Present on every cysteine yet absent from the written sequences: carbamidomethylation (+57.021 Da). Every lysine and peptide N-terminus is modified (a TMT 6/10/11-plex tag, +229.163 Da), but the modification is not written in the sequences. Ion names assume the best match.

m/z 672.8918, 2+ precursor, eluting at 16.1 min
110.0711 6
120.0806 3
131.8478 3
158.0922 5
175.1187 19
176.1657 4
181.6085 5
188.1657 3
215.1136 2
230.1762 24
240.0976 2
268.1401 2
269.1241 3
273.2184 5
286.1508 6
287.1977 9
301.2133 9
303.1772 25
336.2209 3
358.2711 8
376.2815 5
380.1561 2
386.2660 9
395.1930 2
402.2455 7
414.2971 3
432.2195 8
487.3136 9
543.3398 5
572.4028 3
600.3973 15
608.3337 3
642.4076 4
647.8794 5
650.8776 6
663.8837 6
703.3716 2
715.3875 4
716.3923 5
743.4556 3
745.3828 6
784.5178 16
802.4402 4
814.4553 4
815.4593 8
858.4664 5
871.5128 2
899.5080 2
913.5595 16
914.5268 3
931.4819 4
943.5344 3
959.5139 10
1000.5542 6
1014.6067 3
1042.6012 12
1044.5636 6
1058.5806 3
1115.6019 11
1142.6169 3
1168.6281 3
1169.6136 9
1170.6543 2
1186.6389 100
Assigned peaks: y1 +R 175.1187, y4 +GIG 402.2455, y7 +TAE 703.3716, y8 +V 802.4402, y9 +E 931.4819, y10 +I 1044.5636, b1 +A 301.2133, b2 +I 414.2971, b3 +E 543.3398, b4 +V 642.4076, b5 +T 743.4556, b7 +AE 943.5344, b8 +G 1000.5542, b10 +IG 1170.6543, y1-NH3 158.0922, y2-NH3 215.1136, parent-H2O^2 663.8837
Peptide: AIEVTAEGIGR - 99%
Modifications: only the fixed ones | Elemental formula: C55[13C]4H102N15[15N]O19 | Error: +5.9 ppm | Explained intensity: 19% | Backbone bonds with an ion: 8 of 10 | Protein match: Alkyl hydroperoxide reductase C (ahpC, P0AE10) | Species: Escherichia coli | Observed mass: 1343.769 Da | Termini: one end was not made by the enzyme

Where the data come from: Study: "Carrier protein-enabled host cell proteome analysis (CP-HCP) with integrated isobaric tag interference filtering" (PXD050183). In terms of species, the sample is from Escherichia coli. Sample details: strain: DH5-alpha; material: cell lysate digest; medium: LB broth. Peptides were generated by digestion with trypsin. How were the spectra acquired? On Orbitrap Fusion, using HCD.